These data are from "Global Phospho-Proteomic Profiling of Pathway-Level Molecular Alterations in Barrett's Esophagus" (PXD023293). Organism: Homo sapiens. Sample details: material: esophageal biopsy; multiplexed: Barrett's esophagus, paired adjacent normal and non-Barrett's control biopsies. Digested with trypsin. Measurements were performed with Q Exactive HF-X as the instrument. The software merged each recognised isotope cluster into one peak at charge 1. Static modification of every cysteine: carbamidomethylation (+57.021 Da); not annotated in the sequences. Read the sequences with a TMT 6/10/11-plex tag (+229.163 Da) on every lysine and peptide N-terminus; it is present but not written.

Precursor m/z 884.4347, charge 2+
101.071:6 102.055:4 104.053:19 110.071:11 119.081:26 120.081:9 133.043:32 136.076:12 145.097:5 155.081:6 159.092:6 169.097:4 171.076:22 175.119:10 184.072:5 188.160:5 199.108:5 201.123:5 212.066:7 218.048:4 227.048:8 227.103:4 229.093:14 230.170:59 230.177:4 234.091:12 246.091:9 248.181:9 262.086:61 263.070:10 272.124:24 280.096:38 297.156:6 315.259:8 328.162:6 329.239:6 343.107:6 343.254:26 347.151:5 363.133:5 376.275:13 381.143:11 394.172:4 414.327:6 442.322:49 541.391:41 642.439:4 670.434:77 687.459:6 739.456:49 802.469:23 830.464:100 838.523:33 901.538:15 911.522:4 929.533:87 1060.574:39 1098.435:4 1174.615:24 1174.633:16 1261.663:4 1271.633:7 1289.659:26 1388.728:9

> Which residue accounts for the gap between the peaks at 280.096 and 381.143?
Gap: 101.047 | Match: threonine (T) | Residue mass: 101.048

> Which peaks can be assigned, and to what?
830.464 b5 | 929.533 b6 | 670.434 b4 | 262.086 y2-H2O | 230.170 intact tag | 442.322 b2 | 541.391 b3 | 1060.574 b7 | 280.096 y2 | 133.043 Imm-C(cam) | 343.254 b1 | 1174.615 b8 | 802.469 a5 | 104.053 Imm-M | 901.538 a6 | 229.093 int NN | 381.143 y3 | 246.091 int MN | 315.259 a1 | 1271.633 b9-NH3 | 328.162 int NNV | 414.327 a2 | 363.133 y3-H2O | 201.123 int VT | 1098.435 y9 | 102.055 y1-H2O | 911.522 b6-H2O | 642.439 a4

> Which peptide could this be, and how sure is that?
- LVVECVMNNVTCT	very strong

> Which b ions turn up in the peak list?
b1, b2, b3, b4, b5, b6, b7 and b8.

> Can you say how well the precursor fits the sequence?
The calculated value is m/z 884.4357, and the resulting error is -1.1 ppm.